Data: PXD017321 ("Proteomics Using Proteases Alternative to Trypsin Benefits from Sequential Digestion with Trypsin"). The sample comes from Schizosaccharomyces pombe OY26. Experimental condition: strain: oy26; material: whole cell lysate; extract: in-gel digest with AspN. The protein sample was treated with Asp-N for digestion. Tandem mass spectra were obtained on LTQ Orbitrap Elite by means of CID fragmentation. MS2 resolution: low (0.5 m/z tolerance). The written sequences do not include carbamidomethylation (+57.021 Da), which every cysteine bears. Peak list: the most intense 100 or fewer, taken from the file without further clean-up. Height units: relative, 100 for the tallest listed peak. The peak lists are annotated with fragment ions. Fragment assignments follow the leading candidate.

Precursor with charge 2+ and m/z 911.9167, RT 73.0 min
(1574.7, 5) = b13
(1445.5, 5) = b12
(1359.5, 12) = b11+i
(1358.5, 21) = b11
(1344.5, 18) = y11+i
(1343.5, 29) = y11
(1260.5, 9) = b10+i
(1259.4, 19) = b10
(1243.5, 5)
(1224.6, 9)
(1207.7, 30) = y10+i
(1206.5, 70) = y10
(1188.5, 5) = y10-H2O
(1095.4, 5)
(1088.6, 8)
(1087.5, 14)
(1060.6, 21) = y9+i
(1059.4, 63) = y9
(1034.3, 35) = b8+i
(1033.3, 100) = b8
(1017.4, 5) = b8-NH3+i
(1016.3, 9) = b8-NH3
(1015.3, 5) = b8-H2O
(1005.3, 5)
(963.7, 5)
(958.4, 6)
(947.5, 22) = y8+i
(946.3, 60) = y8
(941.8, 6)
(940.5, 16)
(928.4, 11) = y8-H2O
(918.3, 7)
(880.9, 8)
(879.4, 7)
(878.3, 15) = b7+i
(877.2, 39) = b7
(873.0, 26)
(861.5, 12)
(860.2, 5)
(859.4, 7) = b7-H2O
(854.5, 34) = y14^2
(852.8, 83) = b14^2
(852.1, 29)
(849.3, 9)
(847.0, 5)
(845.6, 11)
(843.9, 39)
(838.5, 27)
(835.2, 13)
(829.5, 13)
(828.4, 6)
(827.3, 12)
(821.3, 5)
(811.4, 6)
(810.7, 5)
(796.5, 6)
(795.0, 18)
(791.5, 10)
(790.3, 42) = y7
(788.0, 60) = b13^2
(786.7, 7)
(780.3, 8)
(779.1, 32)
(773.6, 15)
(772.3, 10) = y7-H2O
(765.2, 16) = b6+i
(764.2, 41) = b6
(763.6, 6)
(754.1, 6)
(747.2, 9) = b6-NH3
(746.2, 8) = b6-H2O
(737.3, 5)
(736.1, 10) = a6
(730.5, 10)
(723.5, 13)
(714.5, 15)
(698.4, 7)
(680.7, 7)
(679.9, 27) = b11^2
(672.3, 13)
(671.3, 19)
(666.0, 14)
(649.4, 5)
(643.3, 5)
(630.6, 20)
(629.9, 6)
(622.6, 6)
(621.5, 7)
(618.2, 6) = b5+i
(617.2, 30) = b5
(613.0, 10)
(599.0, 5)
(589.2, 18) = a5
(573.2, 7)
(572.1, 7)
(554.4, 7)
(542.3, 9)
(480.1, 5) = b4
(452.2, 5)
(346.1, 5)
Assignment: DSNYHFLRPEVSEET [secure]
Modifications: none
Formula: C79H115N21O29
Theoretical neutral mass: 1821.8170 Da
Share of listed intensity explained: 61%
Stretches of unproven order: S2-Y4, P9-E10